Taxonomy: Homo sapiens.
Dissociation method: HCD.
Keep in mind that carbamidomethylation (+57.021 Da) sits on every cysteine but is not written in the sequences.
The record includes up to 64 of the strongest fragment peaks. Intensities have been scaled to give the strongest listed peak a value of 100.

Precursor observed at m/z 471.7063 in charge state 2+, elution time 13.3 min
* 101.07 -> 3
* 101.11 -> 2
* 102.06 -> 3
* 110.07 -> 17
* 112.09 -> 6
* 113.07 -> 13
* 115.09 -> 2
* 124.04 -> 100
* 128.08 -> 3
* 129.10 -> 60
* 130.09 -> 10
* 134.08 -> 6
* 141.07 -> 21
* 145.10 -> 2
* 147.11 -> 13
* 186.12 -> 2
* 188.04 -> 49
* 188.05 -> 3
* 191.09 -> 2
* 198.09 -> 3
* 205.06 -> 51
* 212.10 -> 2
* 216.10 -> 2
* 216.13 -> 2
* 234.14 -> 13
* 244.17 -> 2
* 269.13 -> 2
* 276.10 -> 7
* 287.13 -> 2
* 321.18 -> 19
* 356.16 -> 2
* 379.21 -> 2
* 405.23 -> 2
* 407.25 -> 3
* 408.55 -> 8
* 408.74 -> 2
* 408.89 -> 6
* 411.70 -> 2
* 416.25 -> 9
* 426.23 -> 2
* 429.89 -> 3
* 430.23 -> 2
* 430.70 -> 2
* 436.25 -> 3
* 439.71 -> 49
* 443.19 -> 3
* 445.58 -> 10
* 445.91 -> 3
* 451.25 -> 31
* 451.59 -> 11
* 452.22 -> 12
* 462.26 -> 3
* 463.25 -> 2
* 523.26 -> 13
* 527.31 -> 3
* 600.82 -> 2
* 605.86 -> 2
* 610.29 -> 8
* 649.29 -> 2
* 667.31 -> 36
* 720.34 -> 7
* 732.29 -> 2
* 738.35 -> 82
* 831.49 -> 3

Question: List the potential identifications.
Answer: GM[Oxidation]AGSAMSSK (0.99)

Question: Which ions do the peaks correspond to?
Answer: imm K = 101.11, y1-H2O = 129.10, y1-NH3 = 130.09, b2-CH4SO = 141.07, y1 = 147.11, internal AGS-H2O = 198.09, b2 = 205.06, b3-CH4SO = 212.10, internal AGS = 216.10, y2-H2O = 216.13, y2 = 234.14, b4-CH4SO = 269.13, b3 = 276.10, internal AGSA = 287.13, y3 = 321.18, b5-CH4SO = 356.16, precursor-CH4SO(2+) = 439.71, y9(2+) = 443.19, y4 = 452.22, y5 = 523.26, y6 = 610.29, y7-H2O = 649.29, y7 = 667.31, y8-H2O = 720.34, y8 = 738.35

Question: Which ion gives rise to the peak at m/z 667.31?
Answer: Peak at m/z 667.31, assigned y7: the last 7 residues (GSAMSSK), charge 1+.

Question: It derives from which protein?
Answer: Protein Wnt-5a (WNT5A, P41221), residues 15 to 24.